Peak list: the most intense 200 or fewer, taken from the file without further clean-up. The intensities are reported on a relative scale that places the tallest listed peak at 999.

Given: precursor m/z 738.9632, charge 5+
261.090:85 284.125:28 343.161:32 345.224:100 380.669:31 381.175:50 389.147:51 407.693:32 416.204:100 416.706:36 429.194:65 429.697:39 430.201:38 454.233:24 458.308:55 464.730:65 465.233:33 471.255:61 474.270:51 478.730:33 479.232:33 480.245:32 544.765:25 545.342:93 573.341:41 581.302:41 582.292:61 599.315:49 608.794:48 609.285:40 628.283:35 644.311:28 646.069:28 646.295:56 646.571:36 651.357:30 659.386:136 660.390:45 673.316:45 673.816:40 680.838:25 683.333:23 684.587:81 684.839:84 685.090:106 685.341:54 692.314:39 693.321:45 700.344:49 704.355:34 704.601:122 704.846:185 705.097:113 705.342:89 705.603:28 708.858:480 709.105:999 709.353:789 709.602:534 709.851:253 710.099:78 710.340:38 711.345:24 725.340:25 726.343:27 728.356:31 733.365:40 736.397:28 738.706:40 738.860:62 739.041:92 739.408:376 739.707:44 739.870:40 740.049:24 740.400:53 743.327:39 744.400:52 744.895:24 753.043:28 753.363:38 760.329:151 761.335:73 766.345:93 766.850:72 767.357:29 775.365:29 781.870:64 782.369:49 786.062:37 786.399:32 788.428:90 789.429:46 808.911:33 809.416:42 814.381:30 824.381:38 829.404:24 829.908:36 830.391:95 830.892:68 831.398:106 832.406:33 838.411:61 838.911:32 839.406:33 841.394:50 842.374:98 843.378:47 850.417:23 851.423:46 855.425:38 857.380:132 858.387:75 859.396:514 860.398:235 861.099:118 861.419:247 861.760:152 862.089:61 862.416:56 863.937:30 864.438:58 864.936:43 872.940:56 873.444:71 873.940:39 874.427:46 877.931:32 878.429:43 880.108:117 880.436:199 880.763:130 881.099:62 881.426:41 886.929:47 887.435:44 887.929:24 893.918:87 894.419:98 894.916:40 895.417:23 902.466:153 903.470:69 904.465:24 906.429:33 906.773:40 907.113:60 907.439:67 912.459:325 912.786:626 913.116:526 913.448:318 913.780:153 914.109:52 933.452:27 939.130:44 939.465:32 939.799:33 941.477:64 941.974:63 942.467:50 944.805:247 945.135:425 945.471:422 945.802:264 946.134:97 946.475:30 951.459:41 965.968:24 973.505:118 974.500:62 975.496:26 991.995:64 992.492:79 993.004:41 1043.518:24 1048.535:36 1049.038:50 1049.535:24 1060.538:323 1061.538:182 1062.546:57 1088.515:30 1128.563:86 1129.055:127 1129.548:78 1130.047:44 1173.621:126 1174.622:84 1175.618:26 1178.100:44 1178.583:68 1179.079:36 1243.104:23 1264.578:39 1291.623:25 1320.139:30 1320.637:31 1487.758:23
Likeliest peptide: MEQKENVPPGPEVC[Carbamidomethyl]ITHQEGEKISANENSLAVR, probability 99%
Elemental formula: C154H252N46O55S2
Share of listed intensity explained: 54%
Cleavages seen: 26 of 32
Protein match: LIM domain and actin-binding protein 1 (LIMA1, Q9UHB6)
Residues: 303-335
Organism: Homo sapiens
Neutral mass: 3689.780 Da
Annotation: 261.09 b2+, 284.13 int GPE, 343.16 int ENV, 345.22 y3+, 380.67 b6++, 381.18 int PGPE, 389.15 b3+, 458.31 y4+, 471.26 int KENV, 478.73 b8++, 479.23 b8++ 13C, 480.25 int PGPEV, 545.34 y5+, 582.29 y16+++, 628.28 b5-H2O+, 646.30 b5+, 651.36 y12++, 659.39 y6+, 660.39 y6+ 13C, 692.31 b18+++, 709.35 b13-H2O++, 709.85 b13-H2O++ 13C, 744.40 y14++, 760.33 b6+, 761.34 b6+ 13C, 788.43 y7+, 789.43 y7+ 13C, 808.91 y15++, 809.42 y15++ 13C, 831.40 a7+, 832.41 a7+ 13C, 841.39 b7-H2O+, 842.37 b7-NH3+, 843.38 b7-NH3+ 13C, 859.40 b7+, 860.40 b7+ 13C, 861.10 y23+++, 863.94 y16-H2O++, 864.44 y16-NH3++, 864.94 y16-NH3++ 13C, 872.94 y16++, 873.44 y16++ 13C, 873.94 y16++ 13C2, 880.11 y24+++, 880.44 y24+++ 13C, 880.76 y24+++ 13C2, 881.10 y24+++ 13C3, 902.47 y8+, 903.47 y8+ 13C, 912.46 y25+++, 912.79 y25+++ 13C, 913.12 y25+++ 13C2, 913.45 y25+++ 13C3, 941.48 y17++, 941.97 y17++ 13C, 942.47 y17++ 13C2, 944.81 y26+++, 945.14 y26+++ 13C, 945.47 y26+++ 13C2, 945.80 y26+++ 13C3, 973.51 y9+, 974.50 y9+ 13C, 975.50 y9+ 13C2, 992.00 y18++, 992.49 y18++ 13C, 1043.52 y10-NH3+, 1048.54 y19++, 1049.04 y19++ 13C, 1049.54 y19++ 13C2, 1060.54 y10+, 1061.54 y10+ 13C, 1062.55 y10+ 13C2, 1128.56 y20++, 1129.06 y20++ 13C, 1129.55 y20++ 13C2, 1130.05 y20++ 13C3, 1173.62 y11+, 1174.62 y11+ 13C, 1175.62 y11+ 13C2, 1178.10 y21++, 1487.76 y14+

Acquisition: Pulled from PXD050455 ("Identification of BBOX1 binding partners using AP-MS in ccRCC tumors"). This sample is of Homo sapiens origin. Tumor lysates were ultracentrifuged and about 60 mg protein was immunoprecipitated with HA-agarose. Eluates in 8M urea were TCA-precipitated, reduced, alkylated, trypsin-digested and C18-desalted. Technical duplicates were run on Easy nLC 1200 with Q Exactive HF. Recorded for this sample: material: cell-derived xenograft tumor; extract: HA-agarose immunoprecipitate, tryptic digest. The protease used was trypsin. Peptides were fragmented with HCD and the spectra were recorded on Q Exactive HF.